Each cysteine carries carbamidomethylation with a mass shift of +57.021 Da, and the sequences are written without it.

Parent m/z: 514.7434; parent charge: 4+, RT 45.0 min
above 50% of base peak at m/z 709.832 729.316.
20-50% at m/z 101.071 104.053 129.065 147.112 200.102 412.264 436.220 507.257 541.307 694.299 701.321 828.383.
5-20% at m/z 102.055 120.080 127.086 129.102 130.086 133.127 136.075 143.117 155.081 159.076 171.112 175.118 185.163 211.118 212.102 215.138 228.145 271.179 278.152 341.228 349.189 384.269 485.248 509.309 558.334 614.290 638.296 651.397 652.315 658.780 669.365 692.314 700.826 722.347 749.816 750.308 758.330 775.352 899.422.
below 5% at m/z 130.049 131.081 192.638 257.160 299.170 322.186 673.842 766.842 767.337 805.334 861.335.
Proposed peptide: ARLAEQAERYDDMASAMK
How sure: confident, 99%
Other contenders: none
PTMs: none; Calculated monoisotopic mass: 2054.9514 Da; Mass error: -3.3 ppm; Taxon: Homo sapiens; Order not shown by the fragments: A1-R2, E8-D11
Fragment ions:
709.83 b(12)++
436.22 y(4)
507.26 y(5)
200.10 int(QA)
694.30 y(12)++
104.05 M immonium
541.31 b(5)
412.26 b(4)
101.07 Q immonium
147.11 y(1)
701.32 b(12)-NH3++
775.35 b(13)++
278.15 y(2)
129.10 y(1)-H2O
349.19 y(3)
658.78 y(11)++
130.09 y(1)-NH3
341.23 b(3)
102.06 E immonium
669.37 b(6)
749.82 y(13)-NH3++
700.83 b(12)-H2O++
211.12 b(2)-NH3
758.33 y(13)++
652.32 b(11)++
228.15 b(2)
136.08 Y immonium
638.30 y(6)
384.27 a(4)
159.08 int(AS)
131.08 int(AS-CO)
766.84 b(13)-NH3++

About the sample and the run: Sample origin: Homo sapiens. Proteins were subjected to digestion with trypsin. The fragmentation method was HCD.